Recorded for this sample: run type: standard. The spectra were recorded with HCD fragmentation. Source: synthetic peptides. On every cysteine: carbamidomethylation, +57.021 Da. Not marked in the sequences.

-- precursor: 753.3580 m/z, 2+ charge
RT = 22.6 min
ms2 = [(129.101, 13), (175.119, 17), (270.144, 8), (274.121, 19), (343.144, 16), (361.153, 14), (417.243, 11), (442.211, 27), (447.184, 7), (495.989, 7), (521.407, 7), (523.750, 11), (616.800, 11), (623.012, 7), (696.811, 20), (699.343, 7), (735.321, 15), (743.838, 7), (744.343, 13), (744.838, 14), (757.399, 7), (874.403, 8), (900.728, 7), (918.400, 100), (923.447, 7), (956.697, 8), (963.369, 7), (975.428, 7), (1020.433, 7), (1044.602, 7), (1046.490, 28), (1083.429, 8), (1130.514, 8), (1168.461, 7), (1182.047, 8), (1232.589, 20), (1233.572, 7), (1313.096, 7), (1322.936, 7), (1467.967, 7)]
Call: LCSVKPCEDIER [0.99]
Mods: only the fixed ones
Molecular formula: C61H104N18O22S2
Share of listed intensity explained: 62%
Bonds covered: 7 of 11
Observed mass: 1504.701 Da
Fragment ions: 175.119 [y1] | 417.243 [y3] | 918.400 [y7] | 1046.490 [y8] | 523.750 [y8 2+] | 1232.589 [y10] | 616.800 [y10 2+] | 696.811 [y11 2+] | 274.121 [b2] | 361.153 [b3] | 343.144 [b3-H2O] | 442.211 [b4-H2O] | 744.343 [parent-H2O 2+] | 744.838 [parent-NH3 2+]